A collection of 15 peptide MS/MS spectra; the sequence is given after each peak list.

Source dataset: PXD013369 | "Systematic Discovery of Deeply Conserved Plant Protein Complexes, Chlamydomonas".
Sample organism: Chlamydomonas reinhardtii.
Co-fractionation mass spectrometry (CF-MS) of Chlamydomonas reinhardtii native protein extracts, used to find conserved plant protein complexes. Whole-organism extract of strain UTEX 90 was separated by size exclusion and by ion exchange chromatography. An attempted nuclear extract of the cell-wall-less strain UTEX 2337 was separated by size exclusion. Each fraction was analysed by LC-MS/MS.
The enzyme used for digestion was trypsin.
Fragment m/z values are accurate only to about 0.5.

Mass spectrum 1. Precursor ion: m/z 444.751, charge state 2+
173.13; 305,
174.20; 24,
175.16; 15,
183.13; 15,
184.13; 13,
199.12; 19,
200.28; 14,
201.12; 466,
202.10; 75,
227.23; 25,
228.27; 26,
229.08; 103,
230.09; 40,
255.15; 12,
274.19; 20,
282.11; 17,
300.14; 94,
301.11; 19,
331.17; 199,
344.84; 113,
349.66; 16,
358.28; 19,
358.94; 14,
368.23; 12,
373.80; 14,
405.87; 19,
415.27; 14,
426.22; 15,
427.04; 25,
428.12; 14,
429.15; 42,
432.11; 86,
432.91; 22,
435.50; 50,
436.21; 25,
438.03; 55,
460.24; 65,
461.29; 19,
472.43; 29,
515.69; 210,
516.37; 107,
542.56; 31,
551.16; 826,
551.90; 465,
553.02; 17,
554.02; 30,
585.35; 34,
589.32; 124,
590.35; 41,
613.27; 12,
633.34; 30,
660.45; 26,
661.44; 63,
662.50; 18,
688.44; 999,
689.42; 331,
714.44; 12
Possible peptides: {"TVVEWVR": 0.99}
Fragment ions: 173.13 -> a(2), 201.12 -> b(2), 300.14 -> b(3), 344.84 -> y(5)^2+, 429.15 -> b(4), 460.24 -> y(3), 461.29 -> y(3) M+1, 589.32 -> y(4), 590.35 -> y(4) M+1, 688.44 -> y(5), 689.42 -> y(5) M+1

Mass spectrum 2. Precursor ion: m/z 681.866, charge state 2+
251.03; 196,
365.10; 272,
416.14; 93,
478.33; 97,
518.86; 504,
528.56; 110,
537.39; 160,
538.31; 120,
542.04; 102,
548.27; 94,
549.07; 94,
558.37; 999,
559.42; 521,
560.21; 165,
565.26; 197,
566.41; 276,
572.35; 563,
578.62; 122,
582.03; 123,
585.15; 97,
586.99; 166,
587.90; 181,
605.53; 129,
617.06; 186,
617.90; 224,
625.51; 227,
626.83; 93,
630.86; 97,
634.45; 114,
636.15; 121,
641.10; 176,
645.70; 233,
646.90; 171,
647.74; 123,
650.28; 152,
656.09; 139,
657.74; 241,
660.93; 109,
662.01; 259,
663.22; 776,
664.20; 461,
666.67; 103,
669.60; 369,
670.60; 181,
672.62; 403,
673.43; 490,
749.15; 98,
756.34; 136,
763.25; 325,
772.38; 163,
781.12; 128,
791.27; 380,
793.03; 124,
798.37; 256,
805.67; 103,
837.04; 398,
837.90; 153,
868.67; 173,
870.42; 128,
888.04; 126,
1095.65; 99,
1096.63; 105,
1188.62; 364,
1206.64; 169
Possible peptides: {"LHNLSPEPGSRR": 0.99}
Fragment ions: 251.03 -> b(2), 365.10 -> b(3), 478.33 -> b(4), 537.39 -> a(5), 548.27 -> b(5)-17, 565.26 -> b(5), 572.35 -> y(5), 625.51 -> y(11)^2+, 672.62 -> precursor-18^2+, 791.27 -> b(7), 798.37 -> y(7), 870.42 -> b(8)-18, 1188.62 -> b(11)

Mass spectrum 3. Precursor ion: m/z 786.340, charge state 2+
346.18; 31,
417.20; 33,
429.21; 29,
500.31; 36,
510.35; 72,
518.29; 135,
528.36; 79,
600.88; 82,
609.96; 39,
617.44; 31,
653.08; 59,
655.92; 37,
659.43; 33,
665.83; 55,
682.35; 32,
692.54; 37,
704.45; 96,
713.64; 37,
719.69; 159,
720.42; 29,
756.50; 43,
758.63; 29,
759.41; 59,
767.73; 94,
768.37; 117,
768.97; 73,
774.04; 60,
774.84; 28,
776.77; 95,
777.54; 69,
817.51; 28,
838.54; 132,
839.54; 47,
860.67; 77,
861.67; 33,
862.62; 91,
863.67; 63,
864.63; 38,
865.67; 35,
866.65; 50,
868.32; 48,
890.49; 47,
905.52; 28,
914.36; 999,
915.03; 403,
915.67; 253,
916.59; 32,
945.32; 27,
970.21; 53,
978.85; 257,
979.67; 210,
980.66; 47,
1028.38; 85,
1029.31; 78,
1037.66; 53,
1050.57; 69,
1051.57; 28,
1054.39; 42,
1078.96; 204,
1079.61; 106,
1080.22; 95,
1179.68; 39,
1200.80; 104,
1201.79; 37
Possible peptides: {"GGFMEC[Carbamidomethyl]WSVTAGNR": 0.90}
Fragment ions: 346.18 -> y(3), 417.20 -> y(4), 500.31 -> y(5)-18, 518.29 -> y(5), 617.44 -> y(6), 682.35 -> b(6), 704.45 -> y(7), 868.32 -> b(7), 890.49 -> y(8), 1050.57 -> y(9), 1051.57 -> y(9) M+1, 1054.39 -> b(9)

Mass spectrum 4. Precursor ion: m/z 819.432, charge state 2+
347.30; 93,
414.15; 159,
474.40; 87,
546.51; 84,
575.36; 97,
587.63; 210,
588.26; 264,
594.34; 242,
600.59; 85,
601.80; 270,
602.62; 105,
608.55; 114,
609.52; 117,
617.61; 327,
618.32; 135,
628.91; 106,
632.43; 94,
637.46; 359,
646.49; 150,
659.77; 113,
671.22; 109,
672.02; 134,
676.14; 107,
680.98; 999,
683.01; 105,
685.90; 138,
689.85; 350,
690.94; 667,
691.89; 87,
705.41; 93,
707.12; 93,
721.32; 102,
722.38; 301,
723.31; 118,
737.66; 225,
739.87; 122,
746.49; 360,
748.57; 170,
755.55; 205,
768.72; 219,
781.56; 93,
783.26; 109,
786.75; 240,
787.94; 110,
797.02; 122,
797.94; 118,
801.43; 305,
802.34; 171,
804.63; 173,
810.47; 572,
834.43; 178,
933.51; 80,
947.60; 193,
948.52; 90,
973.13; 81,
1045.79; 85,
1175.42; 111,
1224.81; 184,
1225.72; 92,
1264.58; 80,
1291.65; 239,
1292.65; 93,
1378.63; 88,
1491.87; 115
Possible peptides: {"AADRPGHELSGTVSLK": 0.99}
Fragment ions: 347.30 -> y(3), 414.15 -> b(4), 689.85 -> b(14)^2+, 690.94 -> y(13)^2+, 705.41 -> b(7), 746.49 -> b(15)^2+, 748.57 -> y(14)^2+, 804.63 -> y(8), 810.47 -> precursor-18^2+, 834.43 -> b(8), 933.51 -> y(9), 947.60 -> b(9), 948.52 -> b(9) M+1, 1224.81 -> y(12), 1225.72 -> y(12) M+1, 1291.65 -> b(13), 1292.65 -> b(13) M+1, 1378.63 -> b(14), 1491.87 -> b(15)

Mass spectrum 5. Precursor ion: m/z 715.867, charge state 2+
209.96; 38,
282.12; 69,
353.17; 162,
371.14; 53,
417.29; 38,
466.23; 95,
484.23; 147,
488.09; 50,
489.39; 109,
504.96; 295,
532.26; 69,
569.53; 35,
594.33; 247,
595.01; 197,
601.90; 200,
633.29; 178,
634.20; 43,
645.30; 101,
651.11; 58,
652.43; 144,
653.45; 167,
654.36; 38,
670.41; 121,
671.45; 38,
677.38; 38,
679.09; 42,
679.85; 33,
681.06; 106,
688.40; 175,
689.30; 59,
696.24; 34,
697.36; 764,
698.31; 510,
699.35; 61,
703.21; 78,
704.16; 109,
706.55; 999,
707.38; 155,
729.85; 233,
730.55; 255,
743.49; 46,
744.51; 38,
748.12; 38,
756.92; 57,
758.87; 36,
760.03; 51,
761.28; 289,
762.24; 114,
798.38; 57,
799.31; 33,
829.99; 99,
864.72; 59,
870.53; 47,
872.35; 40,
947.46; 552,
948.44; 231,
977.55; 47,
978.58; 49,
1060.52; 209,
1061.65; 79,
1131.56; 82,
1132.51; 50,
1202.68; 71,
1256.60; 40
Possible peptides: {"EVAALWQTDELR": 0.99}
Fragment ions: 282.12 -> b(3)-18, 353.17 -> b(4)-18, 371.14 -> b(4), 417.29 -> y(3), 466.23 -> b(5)-18, 484.23 -> b(5), 532.26 -> y(4), 601.90 -> y(10)^2+, 633.29 -> y(5), 634.20 -> y(5) M+1, 670.41 -> b(6), 671.45 -> b(6) M+1, 706.55 -> precursor-18^2+, 743.49 -> y(6)-18, 761.28 -> y(6), 762.24 -> y(6) M+1, 798.38 -> b(7), 799.31 -> b(7) M+1, 947.46 -> y(7), 948.44 -> y(7) M+1, 1060.52 -> y(8), 1061.65 -> y(8) M+1, 1131.56 -> y(9), 1132.51 -> y(9) M+1, 1202.68 -> y(10), 1256.60 -> b(11)

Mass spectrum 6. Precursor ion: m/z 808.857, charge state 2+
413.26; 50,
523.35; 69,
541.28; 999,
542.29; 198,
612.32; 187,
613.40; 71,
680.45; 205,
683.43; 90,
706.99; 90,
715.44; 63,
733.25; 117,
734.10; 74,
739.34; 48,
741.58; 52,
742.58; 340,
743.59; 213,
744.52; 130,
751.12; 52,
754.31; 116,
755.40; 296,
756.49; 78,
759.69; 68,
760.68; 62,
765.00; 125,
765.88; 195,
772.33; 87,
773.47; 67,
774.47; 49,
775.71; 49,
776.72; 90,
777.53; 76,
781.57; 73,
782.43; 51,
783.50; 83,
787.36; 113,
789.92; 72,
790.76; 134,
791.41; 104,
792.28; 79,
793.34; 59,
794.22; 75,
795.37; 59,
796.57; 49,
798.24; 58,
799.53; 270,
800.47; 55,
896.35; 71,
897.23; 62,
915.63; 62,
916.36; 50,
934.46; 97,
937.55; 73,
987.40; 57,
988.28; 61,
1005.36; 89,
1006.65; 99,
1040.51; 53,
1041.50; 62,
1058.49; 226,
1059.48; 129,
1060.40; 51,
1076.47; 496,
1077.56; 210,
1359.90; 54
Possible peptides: {"SGEDSSNDAAAAPPAEK": 0.90}
Fragment ions: 413.26 -> y(9)^2+, 523.35 -> y(5)-18, 541.28 -> y(5), 542.29 -> y(5) M+1, 612.32 -> y(6), 613.40 -> y(6) M+1, 683.43 -> y(7), 754.31 -> y(8), 792.28 -> b(8), 916.36 -> b(10)-18, 934.46 -> b(10), 987.40 -> b(11)-18, 988.28 -> b(11)-17, 1005.36 -> b(11), 1058.49 -> b(12)-18, 1059.48 -> b(12)-18 M+1, 1076.47 -> b(12), 1077.56 -> b(12) M+1

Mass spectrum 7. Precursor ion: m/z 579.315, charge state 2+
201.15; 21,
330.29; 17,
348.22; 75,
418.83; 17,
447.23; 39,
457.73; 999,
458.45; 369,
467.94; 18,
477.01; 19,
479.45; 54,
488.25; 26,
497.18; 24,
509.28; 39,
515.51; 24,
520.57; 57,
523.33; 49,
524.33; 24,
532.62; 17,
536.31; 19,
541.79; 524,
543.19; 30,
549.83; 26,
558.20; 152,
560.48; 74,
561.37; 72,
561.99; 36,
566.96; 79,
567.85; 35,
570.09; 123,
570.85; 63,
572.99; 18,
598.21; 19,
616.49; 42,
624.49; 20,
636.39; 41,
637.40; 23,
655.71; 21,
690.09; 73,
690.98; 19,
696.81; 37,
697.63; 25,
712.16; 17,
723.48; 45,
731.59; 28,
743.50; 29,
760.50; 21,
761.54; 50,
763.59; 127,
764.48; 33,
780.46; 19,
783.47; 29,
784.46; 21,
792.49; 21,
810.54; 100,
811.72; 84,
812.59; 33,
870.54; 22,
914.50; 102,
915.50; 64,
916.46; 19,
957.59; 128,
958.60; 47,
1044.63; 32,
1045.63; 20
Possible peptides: {"ISFSYLVSNK": 0.90}
Fragment ions: 201.15 -> b(2), 447.23 -> y(4), 479.45 -> y(8)^2+, 560.48 -> y(5), 570.09 -> precursor-18^2+, 723.48 -> y(6), 810.54 -> y(7) or b(7), 957.59 -> y(8), 958.60 -> y(8) M+1, 1044.63 -> y(9), 1045.63 -> y(9) M+1

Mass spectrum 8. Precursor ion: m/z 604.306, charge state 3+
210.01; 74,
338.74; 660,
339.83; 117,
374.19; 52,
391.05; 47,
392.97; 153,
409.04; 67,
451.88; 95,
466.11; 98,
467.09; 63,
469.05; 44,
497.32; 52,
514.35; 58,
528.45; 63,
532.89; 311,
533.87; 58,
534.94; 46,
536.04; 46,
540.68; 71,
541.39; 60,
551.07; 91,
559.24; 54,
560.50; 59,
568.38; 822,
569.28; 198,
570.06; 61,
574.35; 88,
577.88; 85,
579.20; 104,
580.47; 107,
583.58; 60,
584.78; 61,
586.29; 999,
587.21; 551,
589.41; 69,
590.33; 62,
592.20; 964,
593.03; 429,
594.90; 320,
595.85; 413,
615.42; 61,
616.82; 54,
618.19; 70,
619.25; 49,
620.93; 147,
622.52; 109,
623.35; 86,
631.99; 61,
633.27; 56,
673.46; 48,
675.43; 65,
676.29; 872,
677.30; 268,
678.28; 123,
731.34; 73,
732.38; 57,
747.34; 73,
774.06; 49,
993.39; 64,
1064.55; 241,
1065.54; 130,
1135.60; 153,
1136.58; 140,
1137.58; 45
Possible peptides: {"YGLGAGLVFDAAPIC[Carbamidomethyl]MR": 0.99}
Fragment ions: 338.74 -> y(5)^2+, 391.05 -> b(4), 466.11 -> y(3), 497.32 -> b(10)^2+, 532.89 -> b(11)^2+, 540.68 -> y(9)^2+, 568.38 -> b(12)^2+, 579.20 -> y(4), 616.82 -> b(13)^2+, 673.46 -> b(14)^2+, 675.43 -> y(12)^2+, 676.29 -> y(5), 677.30 -> y(5) M+1, 731.34 -> b(8), 747.34 -> y(6), 993.39 -> b(10), 1064.55 -> b(11), 1065.54 -> b(11) M+1, 1135.60 -> b(12)

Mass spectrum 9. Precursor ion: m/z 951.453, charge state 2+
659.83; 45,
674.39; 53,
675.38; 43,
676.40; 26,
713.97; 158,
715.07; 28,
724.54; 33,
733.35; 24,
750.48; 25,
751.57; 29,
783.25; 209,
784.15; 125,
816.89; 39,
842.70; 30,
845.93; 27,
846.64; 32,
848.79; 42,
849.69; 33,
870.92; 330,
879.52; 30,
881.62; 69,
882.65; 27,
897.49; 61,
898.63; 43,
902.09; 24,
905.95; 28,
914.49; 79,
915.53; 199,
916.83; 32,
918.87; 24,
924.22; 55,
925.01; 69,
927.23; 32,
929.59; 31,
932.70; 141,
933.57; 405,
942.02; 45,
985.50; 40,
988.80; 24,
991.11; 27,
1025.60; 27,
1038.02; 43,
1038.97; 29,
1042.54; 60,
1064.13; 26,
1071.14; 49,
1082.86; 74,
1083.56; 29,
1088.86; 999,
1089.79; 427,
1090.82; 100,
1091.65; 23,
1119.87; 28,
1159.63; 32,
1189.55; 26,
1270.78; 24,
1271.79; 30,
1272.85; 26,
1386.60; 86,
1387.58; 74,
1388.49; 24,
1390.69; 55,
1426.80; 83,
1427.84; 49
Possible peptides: {"VTVVIGGSFGAGNYGMC[Carbamidomethyl]GR": 0.90}
Fragment ions: 897.49 -> y(8)-17, 898.63 -> y(8)-17 M+1, 914.49 -> y(8), 985.50 -> y(9), 1042.54 -> y(10), 1159.63 -> b(13), 1189.55 -> y(11), 1390.69 -> y(14)

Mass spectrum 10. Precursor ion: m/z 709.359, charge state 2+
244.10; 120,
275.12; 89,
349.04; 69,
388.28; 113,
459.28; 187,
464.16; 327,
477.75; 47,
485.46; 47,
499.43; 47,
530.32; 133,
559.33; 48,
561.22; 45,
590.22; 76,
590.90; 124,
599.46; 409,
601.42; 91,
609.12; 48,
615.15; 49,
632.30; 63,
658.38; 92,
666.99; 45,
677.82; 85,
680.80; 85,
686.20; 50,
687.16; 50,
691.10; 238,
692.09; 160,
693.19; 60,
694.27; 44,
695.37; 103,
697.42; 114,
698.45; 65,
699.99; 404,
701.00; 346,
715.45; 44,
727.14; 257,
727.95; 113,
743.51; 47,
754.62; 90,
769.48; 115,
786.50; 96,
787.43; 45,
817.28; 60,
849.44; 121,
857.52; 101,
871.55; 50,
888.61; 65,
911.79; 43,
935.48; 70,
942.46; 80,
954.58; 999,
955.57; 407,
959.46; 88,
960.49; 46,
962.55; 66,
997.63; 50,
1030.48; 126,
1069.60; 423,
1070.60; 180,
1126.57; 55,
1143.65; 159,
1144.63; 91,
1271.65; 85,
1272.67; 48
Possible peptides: {"GYQDPAANAAAIQK": 0.99}
Fragment ions: 275.12 -> y(2), 349.04 -> b(3), 388.28 -> y(3), 459.28 -> y(4), 464.16 -> b(4), 477.75 -> y(10)^2+, 530.32 -> y(5), 561.22 -> b(5), 599.46 -> y(12)^2+, 601.42 -> y(6), 615.15 -> b(6)-17, 632.30 -> b(6), 680.80 -> y(13)^2+, 697.42 -> y(7)-18, 699.99 -> precursor-18^2+, 715.45 -> y(7), 769.48 -> y(8)-17, 786.50 -> y(8), 787.43 -> y(8) M+1, 817.28 -> b(8), 857.52 -> y(9), 942.46 -> b(10)-17, 954.58 -> y(10), 955.57 -> y(10) M+1, 959.46 -> b(10), 960.49 -> b(10) M+1, 1030.48 -> b(11), 1069.60 -> y(11), 1070.60 -> y(11) M+1, 1126.57 -> b(12)-17, 1143.65 -> b(12), 1144.63 -> b(12) M+1, 1271.65 -> b(13), 1272.67 -> b(13) M+1

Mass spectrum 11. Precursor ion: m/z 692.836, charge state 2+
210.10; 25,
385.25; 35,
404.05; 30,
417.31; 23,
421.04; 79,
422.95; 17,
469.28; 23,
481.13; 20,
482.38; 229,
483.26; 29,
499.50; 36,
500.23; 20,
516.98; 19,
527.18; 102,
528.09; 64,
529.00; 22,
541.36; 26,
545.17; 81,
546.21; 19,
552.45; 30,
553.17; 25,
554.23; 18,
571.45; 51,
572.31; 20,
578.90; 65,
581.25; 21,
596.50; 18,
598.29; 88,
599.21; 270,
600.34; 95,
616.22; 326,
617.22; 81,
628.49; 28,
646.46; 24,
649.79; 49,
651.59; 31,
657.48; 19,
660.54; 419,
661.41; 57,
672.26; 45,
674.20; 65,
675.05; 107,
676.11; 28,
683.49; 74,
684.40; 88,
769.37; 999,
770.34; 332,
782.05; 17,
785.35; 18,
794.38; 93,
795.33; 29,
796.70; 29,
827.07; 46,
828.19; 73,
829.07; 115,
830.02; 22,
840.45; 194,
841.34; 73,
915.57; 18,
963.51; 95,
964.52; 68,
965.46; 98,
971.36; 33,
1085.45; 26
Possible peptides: {"EVANMAPPGNAASR": 0.99}
Fragment ions: 385.25 -> y(8)^2+, 404.05 -> y(4), 527.18 -> b(5)-18, 545.17 -> b(5), 546.21 -> b(5) M+1, 578.90 -> y(12)^2+, 598.29 -> b(6)-18, 599.21 -> b(6)-17, 600.34 -> b(6)-17 M+1, 616.22 -> b(6), 617.22 -> b(6) M+1, 628.49 -> y(13)^2+, 672.26 -> y(7), 769.37 -> y(8), 770.34 -> y(8) M+1, 840.45 -> y(9), 841.34 -> y(9) M+1, 963.51 -> b(10)-18, 971.36 -> y(10), 1085.45 -> y(11)

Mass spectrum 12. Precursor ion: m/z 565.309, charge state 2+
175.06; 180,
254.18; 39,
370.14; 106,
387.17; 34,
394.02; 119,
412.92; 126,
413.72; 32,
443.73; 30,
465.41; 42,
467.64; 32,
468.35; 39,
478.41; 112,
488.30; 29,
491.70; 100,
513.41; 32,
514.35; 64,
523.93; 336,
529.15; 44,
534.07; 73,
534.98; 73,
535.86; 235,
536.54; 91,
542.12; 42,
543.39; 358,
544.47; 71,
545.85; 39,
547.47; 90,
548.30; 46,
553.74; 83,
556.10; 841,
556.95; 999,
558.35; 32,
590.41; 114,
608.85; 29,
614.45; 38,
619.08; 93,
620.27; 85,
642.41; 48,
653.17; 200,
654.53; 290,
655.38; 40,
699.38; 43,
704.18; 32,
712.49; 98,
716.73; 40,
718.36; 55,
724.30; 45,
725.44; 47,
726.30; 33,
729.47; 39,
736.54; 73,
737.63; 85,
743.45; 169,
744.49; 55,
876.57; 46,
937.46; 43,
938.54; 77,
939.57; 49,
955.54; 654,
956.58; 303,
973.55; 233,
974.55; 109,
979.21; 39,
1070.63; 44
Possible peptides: {"RPFQLTPDR": 0.99}
Fragment ions: 175.06 -> y(1), 254.18 -> b(2), 370.14 -> y(3)-17, 387.17 -> y(3), 478.41 -> b(8)^2+ or y(8)-18^2+, 488.30 -> y(4), 529.15 -> b(4), 556.10 -> precursor-18^2+, 614.45 -> a(5), 642.41 -> b(5), 712.49 -> y(6)-17, 725.44 -> b(6)-18, 729.47 -> y(6), 743.45 -> b(6), 744.49 -> b(6) M+1, 876.57 -> y(7), 937.46 -> b(8)-18, 938.54 -> b(8)-17, 939.57 -> b(8)-17 M+1, 955.54 -> b(8), 956.58 -> b(8) M+1, 973.55 -> y(8), 974.55 -> y(8) M+1

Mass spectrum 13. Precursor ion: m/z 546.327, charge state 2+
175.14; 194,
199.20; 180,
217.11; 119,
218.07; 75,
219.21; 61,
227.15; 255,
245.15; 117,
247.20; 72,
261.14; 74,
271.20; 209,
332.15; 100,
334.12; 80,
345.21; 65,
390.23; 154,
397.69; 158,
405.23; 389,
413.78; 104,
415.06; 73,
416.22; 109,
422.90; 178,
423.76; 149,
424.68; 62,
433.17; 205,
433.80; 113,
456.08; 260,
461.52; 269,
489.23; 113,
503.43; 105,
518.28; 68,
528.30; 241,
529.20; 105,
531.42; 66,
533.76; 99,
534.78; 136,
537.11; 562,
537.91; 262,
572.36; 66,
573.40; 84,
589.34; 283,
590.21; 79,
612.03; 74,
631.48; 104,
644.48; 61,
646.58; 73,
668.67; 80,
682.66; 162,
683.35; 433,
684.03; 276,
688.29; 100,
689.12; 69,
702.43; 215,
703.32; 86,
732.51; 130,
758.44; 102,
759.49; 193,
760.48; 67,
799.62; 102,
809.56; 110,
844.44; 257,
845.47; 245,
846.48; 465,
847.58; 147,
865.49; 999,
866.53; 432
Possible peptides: {"LLYLQTVNK": 0.99}
Fragment ions: 199.20 -> a(2), 227.15 -> b(2), 261.14 -> y(2), 390.23 -> b(3), 503.43 -> b(4), 537.11 -> precursor-18^2+, 572.36 -> y(5)-17, 589.34 -> y(5), 590.21 -> y(5) M+1, 631.48 -> b(5), 702.43 -> y(6), 703.32 -> y(6) M+1, 732.51 -> b(6), 865.49 -> y(7), 866.53 -> y(7) M+1

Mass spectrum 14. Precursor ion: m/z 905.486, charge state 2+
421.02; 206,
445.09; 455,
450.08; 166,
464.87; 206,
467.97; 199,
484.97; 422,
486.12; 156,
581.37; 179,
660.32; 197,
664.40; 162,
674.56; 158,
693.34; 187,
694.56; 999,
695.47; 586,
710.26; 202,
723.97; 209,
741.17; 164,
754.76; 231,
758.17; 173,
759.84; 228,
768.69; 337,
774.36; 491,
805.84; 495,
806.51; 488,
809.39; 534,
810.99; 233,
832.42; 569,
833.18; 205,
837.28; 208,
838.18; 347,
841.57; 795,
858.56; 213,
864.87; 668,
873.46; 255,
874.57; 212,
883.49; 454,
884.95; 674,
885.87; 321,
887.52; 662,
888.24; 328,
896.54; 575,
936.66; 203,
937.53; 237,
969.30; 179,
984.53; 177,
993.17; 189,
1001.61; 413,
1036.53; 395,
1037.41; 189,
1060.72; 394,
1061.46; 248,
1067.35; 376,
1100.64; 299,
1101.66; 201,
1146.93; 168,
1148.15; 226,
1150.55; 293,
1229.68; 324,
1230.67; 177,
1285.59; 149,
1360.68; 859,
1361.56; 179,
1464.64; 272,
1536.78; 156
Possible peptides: {"KAHLMEVQVNGGTVAQK": 0.99}
Fragment ions: 581.37 -> b(5), 660.32 -> y(7), 693.34 -> b(6)-17, 710.26 -> b(6), 774.36 -> y(8), 805.84 -> y(15)^2+, 809.39 -> b(7), 832.42 -> b(16)^2+ or y(16)-18^2+, 841.57 -> y(16)^2+, 873.46 -> y(9), 896.54 -> precursor-18^2+, 937.53 -> b(8), 984.53 -> y(10)-17, 1001.61 -> y(10), 1036.53 -> b(9), 1037.41 -> b(9) M+1, 1100.64 -> y(11), 1101.66 -> y(11) M+1, 1150.55 -> b(10), 1229.68 -> y(12), 1230.67 -> y(12) M+1, 1360.68 -> y(13), 1361.56 -> y(13) M+1, 1464.64 -> b(14)

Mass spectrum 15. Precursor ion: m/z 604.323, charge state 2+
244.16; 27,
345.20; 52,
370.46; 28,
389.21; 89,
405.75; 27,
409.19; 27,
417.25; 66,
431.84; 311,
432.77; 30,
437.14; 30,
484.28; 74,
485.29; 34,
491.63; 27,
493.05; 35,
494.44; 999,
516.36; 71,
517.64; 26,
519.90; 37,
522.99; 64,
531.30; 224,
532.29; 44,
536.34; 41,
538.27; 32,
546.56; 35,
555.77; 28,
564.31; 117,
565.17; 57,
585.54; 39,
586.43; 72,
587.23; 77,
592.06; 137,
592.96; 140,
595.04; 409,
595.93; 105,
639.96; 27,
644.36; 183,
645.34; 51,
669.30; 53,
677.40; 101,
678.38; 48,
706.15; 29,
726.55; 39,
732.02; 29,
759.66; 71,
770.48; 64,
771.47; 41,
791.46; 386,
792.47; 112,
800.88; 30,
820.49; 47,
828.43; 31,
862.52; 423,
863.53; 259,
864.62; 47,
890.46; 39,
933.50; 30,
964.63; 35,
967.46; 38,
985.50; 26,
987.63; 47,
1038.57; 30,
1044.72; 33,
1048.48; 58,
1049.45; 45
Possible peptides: {"YGPVFIGETPK": 0.99}
Fragment ions: 244.16 -> y(2), 345.20 -> y(3), 389.21 -> a(4), 417.25 -> b(4), 494.44 -> y(9)^2+, 531.30 -> y(5), 532.29 -> y(5) M+1, 536.34 -> a(5), 564.31 -> b(5), 565.17 -> b(5) M+1, 595.04 -> precursor-18^2+, 644.36 -> y(6), 645.34 -> y(6) M+1, 677.40 -> b(6), 678.38 -> b(6) M+1, 791.46 -> y(7), 792.47 -> y(7) M+1, 890.46 -> y(8), 964.63 -> b(9), 987.63 -> y(9)